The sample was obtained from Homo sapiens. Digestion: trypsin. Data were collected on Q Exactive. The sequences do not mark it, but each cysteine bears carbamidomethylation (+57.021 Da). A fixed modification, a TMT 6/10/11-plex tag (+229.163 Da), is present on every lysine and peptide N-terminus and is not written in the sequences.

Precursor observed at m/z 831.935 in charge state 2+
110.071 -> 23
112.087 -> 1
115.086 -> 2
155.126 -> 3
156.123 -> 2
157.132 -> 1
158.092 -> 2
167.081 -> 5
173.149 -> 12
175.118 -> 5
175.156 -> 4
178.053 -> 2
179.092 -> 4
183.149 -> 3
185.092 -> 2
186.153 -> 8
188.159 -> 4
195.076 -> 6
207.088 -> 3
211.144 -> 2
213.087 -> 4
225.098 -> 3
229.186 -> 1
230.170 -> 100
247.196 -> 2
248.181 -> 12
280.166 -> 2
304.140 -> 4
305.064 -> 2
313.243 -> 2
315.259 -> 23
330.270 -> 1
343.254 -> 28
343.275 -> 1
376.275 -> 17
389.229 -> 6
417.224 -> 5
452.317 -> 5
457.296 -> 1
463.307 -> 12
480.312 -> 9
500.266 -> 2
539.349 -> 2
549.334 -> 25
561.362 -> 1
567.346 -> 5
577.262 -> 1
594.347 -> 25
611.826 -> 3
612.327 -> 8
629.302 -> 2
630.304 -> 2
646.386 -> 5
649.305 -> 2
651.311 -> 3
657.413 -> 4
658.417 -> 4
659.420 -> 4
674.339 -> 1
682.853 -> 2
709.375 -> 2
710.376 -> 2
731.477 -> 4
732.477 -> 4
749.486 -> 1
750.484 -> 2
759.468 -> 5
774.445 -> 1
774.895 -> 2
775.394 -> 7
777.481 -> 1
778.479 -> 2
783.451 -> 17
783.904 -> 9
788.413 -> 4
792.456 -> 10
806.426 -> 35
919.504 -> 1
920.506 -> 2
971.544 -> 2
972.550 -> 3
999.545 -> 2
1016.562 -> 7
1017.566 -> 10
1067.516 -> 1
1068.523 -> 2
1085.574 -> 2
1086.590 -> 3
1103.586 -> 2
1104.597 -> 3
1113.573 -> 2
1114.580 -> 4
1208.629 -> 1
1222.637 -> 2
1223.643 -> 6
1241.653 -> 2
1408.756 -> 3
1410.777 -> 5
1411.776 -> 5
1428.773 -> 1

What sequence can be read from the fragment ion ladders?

Converting the precursor at m/z 831.935 (2+) to neutral mass gives 1661.855 Da.

y ladder, starting at 19.018 for water plus a proton, read from the C-terminus:
y1 376.275: +357.257 = K(+229.16)
y2 463.307: +87.032 = S
y3 594.347: +131.040 = M
y4 709.375: +115.028 = D
y5 806.426: +97.051 = P
y6 919.504: +113.078 = L/I
y7 1016.562: +97.058 = P
Subtract the last y ion from the whole peptide (MH+): 646.30 = a gap that this step does not resolve

b ions read from the N-terminal end; the starting point is a proton (1.007):
b1 343.254: +342.247 = L/I with the terminal +229.16
b2 480.312: +137.058 = H

Between the cleavages of b 480.312 and y 1016.562, by the precursor mass: 167.00 = S(+79.97)

The peptide matched here is IHS[Phospho]PIPDMSK; its mass is calculated as 1661.862 Da. Telling L from I takes more than these masses.

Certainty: 0.99
Peak identities:
immonium H: 110.071
intact tag: 230.170
a1: 315.259
b1: 343.254
y1: 376.275
a2: 452.317
y2: 463.307
b2: 480.312
b3-H3PO4: 549.334
y3: 594.347
y9-H3PO4^2: 611.826
b3-H2O: 629.302
b4-H3PO4: 646.386
y4: 709.375
b5-H3PO4: 759.468
y5-H2O: 788.413
y5: 806.426
y6: 919.504
b7-H3PO4: 971.544
y7-NH3: 999.545
y7: 1016.562
y7 isotope: 1017.566
y9-H3PO4: 1222.637